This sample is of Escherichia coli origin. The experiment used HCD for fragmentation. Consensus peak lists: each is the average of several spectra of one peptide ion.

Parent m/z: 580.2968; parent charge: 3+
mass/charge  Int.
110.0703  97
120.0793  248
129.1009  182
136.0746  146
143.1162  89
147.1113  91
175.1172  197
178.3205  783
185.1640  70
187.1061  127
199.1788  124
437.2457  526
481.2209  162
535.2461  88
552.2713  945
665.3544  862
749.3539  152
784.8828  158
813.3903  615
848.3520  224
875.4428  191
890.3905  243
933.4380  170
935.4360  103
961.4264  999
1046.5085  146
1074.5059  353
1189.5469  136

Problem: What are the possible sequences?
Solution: IGGDRFDEAIIN(deam)YVR, probability 0.99

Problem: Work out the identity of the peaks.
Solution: 961.43 is b9 | 552.27 is y4 | 665.35 is y5 | 813.39 is y14++ | 437.25 is y3 | 1074.51 is b10 | 120.08 is Imm-F | 890.39 is b8 | 175.12 is y1 | 933.44 is a9 | 481.22 is b9++ | 784.88 is y13++ | 136.07 is Imm-Y | 1046.51 is a10 | 143.12 is a2 | 535.25 is y4-NH3